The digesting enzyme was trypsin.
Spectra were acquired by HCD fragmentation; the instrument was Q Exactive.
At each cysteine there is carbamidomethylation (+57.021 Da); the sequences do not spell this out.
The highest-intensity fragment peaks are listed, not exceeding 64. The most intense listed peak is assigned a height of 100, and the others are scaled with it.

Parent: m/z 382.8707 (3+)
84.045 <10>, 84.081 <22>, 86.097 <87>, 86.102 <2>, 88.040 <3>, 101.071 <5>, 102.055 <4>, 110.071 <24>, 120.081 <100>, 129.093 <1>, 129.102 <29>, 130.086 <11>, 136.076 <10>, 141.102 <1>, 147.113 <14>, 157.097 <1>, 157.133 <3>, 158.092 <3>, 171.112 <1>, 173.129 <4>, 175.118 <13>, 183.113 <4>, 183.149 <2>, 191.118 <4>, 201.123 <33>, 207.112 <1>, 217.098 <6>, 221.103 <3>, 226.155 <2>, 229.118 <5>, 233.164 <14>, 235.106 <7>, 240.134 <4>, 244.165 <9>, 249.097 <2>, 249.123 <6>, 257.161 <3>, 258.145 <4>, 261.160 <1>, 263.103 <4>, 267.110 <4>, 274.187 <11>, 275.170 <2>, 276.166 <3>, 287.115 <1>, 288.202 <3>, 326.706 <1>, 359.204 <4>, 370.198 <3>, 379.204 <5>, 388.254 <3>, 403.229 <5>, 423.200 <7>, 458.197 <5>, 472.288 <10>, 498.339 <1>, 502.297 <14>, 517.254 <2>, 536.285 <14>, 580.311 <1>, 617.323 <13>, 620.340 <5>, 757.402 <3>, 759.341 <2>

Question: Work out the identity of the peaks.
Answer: 84.05: immonium E-H2O | 84.08: immonium K-NH3 | 86.10: immonium L/I | 101.07: immonium Q | 102.06: immonium E | 110.07: immonium H | 120.08: immonium F | 129.10: y1-H2O | 130.09: y1-NH3 | 147.11: y1 | 233.16: a2 | 249.10: internal-EH-H2O | 257.16: y2-H2O | 258.15: y2-NH3 | 261.16: b2 | 267.11: internal-EH | 275.17: y2 | 370.20: y6-H2O++ | 379.20: y6++ | 388.25: y3 | 517.25: y8++ | 620.34: y5 | 757.40: y6 | 759.34: b6

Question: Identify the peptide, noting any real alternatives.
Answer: LFEHTMLQK
Confidence: 0.99
Also possible: none found